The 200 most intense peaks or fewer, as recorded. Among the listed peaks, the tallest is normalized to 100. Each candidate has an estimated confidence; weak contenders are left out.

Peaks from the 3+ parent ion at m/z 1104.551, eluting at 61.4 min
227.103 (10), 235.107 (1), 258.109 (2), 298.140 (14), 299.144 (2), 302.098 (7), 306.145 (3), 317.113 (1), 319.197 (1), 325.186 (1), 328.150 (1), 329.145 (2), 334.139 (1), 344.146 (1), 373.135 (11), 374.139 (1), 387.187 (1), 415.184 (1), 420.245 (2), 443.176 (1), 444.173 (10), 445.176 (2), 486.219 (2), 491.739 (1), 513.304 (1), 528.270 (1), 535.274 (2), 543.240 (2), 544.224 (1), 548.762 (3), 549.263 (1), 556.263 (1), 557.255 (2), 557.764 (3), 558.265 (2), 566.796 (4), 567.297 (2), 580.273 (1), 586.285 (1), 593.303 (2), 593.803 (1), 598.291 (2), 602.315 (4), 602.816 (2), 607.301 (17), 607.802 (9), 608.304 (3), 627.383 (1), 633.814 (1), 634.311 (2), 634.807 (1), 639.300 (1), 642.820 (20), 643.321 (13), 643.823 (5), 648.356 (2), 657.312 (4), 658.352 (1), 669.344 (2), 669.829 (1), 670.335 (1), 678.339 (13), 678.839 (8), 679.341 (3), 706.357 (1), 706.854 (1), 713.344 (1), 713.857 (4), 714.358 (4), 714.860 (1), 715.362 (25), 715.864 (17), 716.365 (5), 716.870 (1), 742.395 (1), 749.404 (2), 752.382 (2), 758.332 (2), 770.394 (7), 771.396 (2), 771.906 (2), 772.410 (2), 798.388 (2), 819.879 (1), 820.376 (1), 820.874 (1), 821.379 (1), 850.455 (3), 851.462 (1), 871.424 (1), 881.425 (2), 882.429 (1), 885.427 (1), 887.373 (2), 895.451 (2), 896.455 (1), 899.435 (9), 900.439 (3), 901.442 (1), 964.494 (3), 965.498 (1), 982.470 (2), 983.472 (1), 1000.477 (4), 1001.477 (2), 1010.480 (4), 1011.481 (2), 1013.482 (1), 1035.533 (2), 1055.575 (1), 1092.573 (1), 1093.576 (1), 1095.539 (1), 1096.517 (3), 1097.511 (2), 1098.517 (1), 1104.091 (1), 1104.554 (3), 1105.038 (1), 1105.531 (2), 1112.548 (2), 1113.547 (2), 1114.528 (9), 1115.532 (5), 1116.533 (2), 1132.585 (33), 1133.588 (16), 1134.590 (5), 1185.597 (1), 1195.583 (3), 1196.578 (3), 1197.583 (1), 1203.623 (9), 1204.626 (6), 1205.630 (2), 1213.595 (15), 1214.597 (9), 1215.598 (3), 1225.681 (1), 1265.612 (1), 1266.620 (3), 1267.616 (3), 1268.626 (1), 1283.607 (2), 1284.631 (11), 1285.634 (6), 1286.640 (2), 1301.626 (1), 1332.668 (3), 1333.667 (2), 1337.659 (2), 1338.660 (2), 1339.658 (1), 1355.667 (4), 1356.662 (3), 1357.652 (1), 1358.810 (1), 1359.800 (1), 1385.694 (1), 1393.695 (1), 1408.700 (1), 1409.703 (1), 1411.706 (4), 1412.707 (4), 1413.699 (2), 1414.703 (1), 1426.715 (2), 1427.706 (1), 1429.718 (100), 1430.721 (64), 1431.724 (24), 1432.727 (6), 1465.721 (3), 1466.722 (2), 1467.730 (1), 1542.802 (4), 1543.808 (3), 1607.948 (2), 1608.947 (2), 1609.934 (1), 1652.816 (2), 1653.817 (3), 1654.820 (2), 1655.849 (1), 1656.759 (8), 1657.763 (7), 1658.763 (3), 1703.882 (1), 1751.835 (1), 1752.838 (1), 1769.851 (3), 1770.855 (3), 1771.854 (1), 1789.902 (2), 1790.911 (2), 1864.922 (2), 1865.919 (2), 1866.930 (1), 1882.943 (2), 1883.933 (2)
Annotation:
m/z 227.10: int(PE)
m/z 258.11: int(AAD)
m/z 298.14: int(PEA)
m/z 299.14: int(PEA) isotope
m/z 302.10: int(ADD)
m/z 319.20: y3
m/z 328.15: b3
m/z 329.15: int(AAAD)
m/z 344.15: int(DDL)
m/z 373.14: int(AADD)
m/z 374.14: int(AADD) isotope
m/z 415.18: int(ADDL)
m/z 420.25: y4
m/z 443.18: int(PETD)
m/z 535.27: y5
m/z 544.22: b5
m/z 556.26: int(PETDL)
m/z 566.80: y11^2
m/z 567.30: y11^2 isotope
m/z 580.27: int(PEAPAN)
m/z 602.32: y12^2
m/z 602.82: y12^2 isotope
m/z 639.30: b6-H2O
m/z 648.36: y6
m/z 657.31: b6
m/z 669.34: int(PETDLL)
m/z 706.36: y14-H2O^2
m/z 706.85: y14-NH3^2
m/z 715.36: y14^2
m/z 715.86: y14^2 isotope
m/z 716.37: y14^2 2nd isotope
m/z 716.87: y14^2 3rd isotope
m/z 742.40: a7
m/z 749.40: y7
m/z 752.38: b7-H2O
m/z 770.39: b7
m/z 771.40: b7 isotope
m/z 850.46: y8
m/z 851.46: y8 isotope
m/z 881.43: b8-H2O
m/z 882.43: b8-H2O isotope
m/z 899.44: b8
m/z 900.44: b8 isotope
m/z 901.44: b8 2nd isotope
m/z 964.49: y9
m/z 965.50: y9 isotope
m/z 982.47: b9-H2O
m/z 983.47: b9-H2O isotope
m/z 1000.48: b9
m/z 1001.48: b9 isotope
m/z 1035.53: y10
m/z 1096.52: b10-H2O
m/z 1104.55: prec^3
m/z 1114.53: b10
m/z 1115.53: b10 isotope
m/z 1116.53: b10 2nd isotope
m/z 1132.59: y11
m/z 1133.59: y11 isotope
m/z 1134.59: y11 2nd isotope
m/z 1185.60: a11
m/z 1195.58: b11-H2O
m/z 1196.58: b11-NH3
m/z 1197.58: b11-NH3 isotope
m/z 1203.62: y12
m/z 1204.63: y12 isotope
m/z 1205.63: y12 2nd isotope
m/z 1213.60: b11
m/z 1214.60: b11 isotope
m/z 1215.60: b11 2nd isotope
m/z 1266.62: b12-H2O
m/z 1267.62: b12-H2O isotope
m/z 1268.63: b12-H2O 2nd isotope
m/z 1284.63: b12
m/z 1285.63: b12 isotope
m/z 1286.64: b12 2nd isotope
m/z 1332.67: y13
m/z 1333.67: y13 isotope
m/z 1337.66: b13-H2O
m/z 1338.66: b13-H2O isotope
m/z 1339.66: b13-H2O 2nd isotope
m/z 1355.67: b13
m/z 1356.66: b13 isotope
m/z 1408.70: b14-H2O
m/z 1409.70: b14-H2O isotope
m/z 1411.71: y14-H2O
m/z 1412.71: y14-H2O isotope
m/z 1413.70: y14-H2O 2nd isotope
m/z 1414.70: y14-H2O 3rd isotope
m/z 1426.72: b14
m/z 1427.71: b14 isotope
m/z 1429.72: y14
m/z 1430.72: y14 isotope
m/z 1431.72: y14 2nd isotope
m/z 1432.73: y14 3rd isotope
m/z 1542.80: y15
m/z 1543.81: y15 isotope
m/z 1656.76: b16
m/z 1657.76: b16 isotope
m/z 1658.76: b16 2nd isotope
m/z 1751.84: b17-H2O
m/z 1752.84: b17-H2O isotope
m/z 1769.85: b17
m/z 1770.86: b17 isotope
m/z 1771.85: b17 2nd isotope
m/z 1864.92: b18-H2O
m/z 1865.92: b18-H2O isotope
m/z 1866.93: b18-H2O 2nd isotope
m/z 1882.94: b18
m/z 1883.93: b18 isotope
ID: TPETDLLETNVAAADDLIPEAPANTTLDTTAK, high
Modifications: none
Molecular formula: C141H231N35O56
Calculated mass: 3310.6304 Da
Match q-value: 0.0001
Protein: Sll0518 protein (sll0518, Q55466)
Species: Synechocystis sp.
Residues the ladder does not order: T1-E3, T4-D5, T30-K32

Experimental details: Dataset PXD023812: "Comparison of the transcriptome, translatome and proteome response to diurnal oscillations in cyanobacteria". The sample derives from Synechocystis sp. PCC 6803 substr. GT-I. Bead-beating lysis in 8 M urea/TEAB, DTT/CAA reduction-alkylation, Lys-C then trypsin digestion, C18 Sep-Pak cleanup; nanoLC on 50 cm C18 column, 90 min gradient, Q Exactive HF data-dependent Top 8 acquisition. Sample details: strain: PCC 6803 substrain GT-I; material: cells; medium: BG-11; setting: turbidostat photobioreactor, artificial day-night light regime, 7% CO2. Digestion enzyme: trypsin. Data were collected with HCD fragmentation on Q Exactive HF.